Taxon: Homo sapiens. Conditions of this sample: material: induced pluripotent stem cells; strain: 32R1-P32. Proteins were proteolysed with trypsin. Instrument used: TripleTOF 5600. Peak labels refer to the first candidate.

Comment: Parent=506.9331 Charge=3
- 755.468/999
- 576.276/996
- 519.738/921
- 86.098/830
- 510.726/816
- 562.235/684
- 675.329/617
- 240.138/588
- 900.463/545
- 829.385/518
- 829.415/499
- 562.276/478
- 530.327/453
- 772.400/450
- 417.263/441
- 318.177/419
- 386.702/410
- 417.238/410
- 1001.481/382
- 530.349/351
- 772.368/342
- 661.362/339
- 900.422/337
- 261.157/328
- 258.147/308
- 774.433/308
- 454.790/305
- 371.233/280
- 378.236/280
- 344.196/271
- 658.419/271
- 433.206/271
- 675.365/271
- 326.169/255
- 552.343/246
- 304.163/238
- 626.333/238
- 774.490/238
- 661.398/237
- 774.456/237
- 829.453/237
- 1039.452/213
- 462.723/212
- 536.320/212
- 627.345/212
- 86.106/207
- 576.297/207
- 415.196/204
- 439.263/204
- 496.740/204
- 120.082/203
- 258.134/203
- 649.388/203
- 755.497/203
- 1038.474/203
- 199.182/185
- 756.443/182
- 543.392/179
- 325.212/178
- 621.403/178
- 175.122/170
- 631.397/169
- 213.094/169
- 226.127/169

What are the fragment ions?
304.16 = y2 +ER; 433.21 = y3 +E; 675.33 = y5 +LE; 772.37 = y6 +P; 386.70 = y6++; 829.42 = y7 +G; 1001.48 = y9 +TA; 258.15 = b3 +GSL; 371.23 = b4 +L; 415.20 = y3-H2O; 240.14 = b3-H2O; 86.10 = imm L/I; 120.08 = imm F

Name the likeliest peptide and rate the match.
GSLLFTAGPLEEER
ID confidence: very high, 99%

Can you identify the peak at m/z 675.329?
m/z 675.329 is assigned as y5, that is, the last 5 residues (LEEER), charge 1+.

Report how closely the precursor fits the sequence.
Compared with the calculated m/z (506.9315), the error amounts to +3.2 ppm.